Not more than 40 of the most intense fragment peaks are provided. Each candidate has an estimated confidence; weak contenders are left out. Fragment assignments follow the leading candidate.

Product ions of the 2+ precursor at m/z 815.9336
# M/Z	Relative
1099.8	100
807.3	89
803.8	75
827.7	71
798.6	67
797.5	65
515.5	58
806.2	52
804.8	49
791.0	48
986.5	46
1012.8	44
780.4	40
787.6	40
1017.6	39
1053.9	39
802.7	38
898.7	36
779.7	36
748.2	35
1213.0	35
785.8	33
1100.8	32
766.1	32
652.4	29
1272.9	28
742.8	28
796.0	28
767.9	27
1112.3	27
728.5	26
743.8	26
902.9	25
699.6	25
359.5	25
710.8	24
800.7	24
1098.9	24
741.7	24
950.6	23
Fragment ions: 359.5 (y3); 515.5 (y5); 699.6 (y7); 827.7 (y9); 898.7 (y10); 1012.8 (y11); 1099.8 (y12); 1213.0 (y13); 1272.9 (b14); 1098.9 (b12-H2O); 807.3 (precursor-H2O 2+); 1100.8 (y12 13C)
Proposed peptide: AM[Oxidation]EAISNAGAAIGVLAR (near certain, 99%)
Modifications: oxidation on M2 | Formula: C68H119N21O23S | Theoretical neutral mass: 1629.8508 Da | Error: +1.1 ppm | Bonds covered: 8 of 16 | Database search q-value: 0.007 | Protein: Proteasome subunit alpha type (SELMODRAFT_178123, D8QW83) | Organism: Selaginella moellendorffii | Order not shown by the fragments: A1-A4, G9-A10, A11-I12, G13-V14, L15-R17

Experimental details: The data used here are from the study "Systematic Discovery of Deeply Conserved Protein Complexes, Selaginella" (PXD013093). Sample from Selaginella moellendorffii. Conditions of this sample: run type: fraction series; material: green tissue; extract: native protein extract, size exclusion chromatography; fraction: SEC fraction 12. The digesting enzyme was trypsin. These spectra were measured on Orbitrap Fusion Lumos. Expect fragment mass errors of up to 0.5 m/z.